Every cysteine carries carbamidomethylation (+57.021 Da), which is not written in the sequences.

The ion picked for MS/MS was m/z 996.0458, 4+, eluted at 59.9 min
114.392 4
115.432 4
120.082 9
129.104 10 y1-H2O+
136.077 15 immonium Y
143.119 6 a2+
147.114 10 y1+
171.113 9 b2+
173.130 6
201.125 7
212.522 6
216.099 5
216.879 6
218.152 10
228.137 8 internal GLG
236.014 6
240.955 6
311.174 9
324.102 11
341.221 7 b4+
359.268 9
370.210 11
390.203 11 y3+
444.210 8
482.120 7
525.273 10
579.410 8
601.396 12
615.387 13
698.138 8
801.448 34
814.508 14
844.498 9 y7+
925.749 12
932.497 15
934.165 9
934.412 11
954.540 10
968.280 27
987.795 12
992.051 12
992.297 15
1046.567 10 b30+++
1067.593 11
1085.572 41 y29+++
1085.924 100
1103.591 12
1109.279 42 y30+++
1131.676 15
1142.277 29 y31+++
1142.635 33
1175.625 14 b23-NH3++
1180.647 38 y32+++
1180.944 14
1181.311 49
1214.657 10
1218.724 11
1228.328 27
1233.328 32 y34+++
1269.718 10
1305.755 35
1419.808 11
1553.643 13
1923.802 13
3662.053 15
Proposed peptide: IGLGTDVAGGYSYSMLDAIRRAVMVSNILLINKVNEK 90%
Monoisotopic mass: 3980.1227 Da
Error: +7.9 ppm
Cleavages seen: 10 of 36
Precursor neutral mass: 3980.154 Da
Order not fixed by the main ion series: I1-G2, G9-L30, I31-V34, N35-E36

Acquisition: Species of origin: Homo sapiens. The peptides come from proteins digested with trypsin. Fragmented by HCD.